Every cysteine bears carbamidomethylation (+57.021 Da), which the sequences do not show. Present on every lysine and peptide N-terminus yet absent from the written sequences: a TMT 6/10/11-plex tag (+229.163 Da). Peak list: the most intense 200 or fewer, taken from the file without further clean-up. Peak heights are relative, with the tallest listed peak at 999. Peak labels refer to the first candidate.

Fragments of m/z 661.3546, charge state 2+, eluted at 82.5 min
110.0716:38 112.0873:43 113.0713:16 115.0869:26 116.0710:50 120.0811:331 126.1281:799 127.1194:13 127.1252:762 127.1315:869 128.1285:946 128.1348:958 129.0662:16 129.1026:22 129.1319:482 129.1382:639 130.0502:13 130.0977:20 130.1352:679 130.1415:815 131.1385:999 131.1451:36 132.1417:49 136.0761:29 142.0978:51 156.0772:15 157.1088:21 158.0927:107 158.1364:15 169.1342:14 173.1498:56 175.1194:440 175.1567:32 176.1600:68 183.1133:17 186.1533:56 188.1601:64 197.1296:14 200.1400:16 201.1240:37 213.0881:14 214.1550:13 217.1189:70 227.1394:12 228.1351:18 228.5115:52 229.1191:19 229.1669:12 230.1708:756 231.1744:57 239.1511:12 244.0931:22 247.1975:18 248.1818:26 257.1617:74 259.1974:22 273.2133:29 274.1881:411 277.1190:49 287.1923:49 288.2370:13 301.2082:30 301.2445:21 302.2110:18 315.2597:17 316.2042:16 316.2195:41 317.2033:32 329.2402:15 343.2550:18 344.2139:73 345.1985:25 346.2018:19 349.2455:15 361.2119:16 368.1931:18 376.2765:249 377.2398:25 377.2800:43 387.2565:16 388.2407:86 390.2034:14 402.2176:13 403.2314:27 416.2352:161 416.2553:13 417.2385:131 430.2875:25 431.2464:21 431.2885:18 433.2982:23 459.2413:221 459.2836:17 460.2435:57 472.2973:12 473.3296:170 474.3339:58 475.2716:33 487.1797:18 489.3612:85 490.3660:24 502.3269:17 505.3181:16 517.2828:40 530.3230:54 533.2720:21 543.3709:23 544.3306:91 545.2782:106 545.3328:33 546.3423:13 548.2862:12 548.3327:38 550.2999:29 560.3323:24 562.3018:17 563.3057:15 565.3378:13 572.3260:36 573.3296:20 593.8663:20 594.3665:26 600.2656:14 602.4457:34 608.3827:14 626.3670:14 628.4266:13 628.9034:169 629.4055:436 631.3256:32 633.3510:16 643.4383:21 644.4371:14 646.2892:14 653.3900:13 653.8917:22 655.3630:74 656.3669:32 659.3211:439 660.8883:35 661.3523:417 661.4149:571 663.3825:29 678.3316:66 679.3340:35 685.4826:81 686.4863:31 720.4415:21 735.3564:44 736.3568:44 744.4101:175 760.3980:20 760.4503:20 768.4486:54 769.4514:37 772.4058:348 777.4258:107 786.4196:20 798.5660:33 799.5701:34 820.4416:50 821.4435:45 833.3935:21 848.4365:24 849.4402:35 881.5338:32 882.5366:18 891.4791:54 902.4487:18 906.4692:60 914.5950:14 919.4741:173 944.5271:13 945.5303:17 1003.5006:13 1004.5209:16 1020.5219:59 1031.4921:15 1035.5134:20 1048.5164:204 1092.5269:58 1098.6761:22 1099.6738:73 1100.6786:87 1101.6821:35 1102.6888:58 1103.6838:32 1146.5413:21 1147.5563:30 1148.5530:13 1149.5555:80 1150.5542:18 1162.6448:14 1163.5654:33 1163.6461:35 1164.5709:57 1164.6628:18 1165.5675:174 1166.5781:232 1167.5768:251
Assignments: 175.1194 y1+ +R, 274.1881 y2+ +V, 403.2314 y3+ +E, 550.2999 y4+ +F, 663.3825 y5+ +L, 777.4258 y6+ +N, 906.4692 y7+ +E, 1035.5134 y8+ +E, 287.1923 b1+ +G, 416.2352 b2+ +E, 545.2782 b3+ +E, 659.3211 b4+ +N, 772.4058 b5+ +L, 919.4741 b6+ +F, 1048.5164 b7+ +E, 157.1088 y1-H2O+, 158.0927 y1-NH3+, 257.1617 y2-NH3+, 533.2720 y4-NH3+, 760.3980 y6-NH3+, 902.4487 b6-NH3+, 1031.4921 b7-NH3+, 259.1974 a1+, 388.2407 a2+, 517.2828 a3+, 631.3256 a4+, 744.4101 a5+, 891.4791 a6+, 1020.5219 a7+, 661.3523 parent++, 390.2034 int(LFE), 112.0873 R-NH3 immonium, 120.0811 F immonium, 230.1708 cleaved tag, 126.1281 reporter, 127.1194 reporter, 127.1252 reporter, 127.1315 reporter, 128.1285 reporter, 128.1348 reporter, 129.1319 reporter, 129.1382 reporter, 130.1352 reporter, 130.1415 reporter, 131.1385 reporter, 131.1451 reporter, 132.1417 reporter 13C, 231.1744 cleaved tag 13C
ID: GEENLFEVR (confidence 99%)
Mods: only the fixed ones
Molecular formula: C55[13C]4H93N14[15N]O19
Calculated mass: 1320.6877 Da
Precursor error: +5.3 ppm
Intensity explained: 66%
Bonds covered: 8 of 8
From protein: DNA-directed RNA polymerase I subunit RPA135 (RPA135, P22138)
Taxon: Saccharomyces cerevisiae
Termini: one end was not made by the enzyme

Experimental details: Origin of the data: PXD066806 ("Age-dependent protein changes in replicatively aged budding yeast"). The sample originates from Saccharomyces cerevisiae. The sample: strain: BY4743 (diploid); material: isolated nuclei. The proteins were cleaved with trypsin. Acquisition instrument: Q Exactive.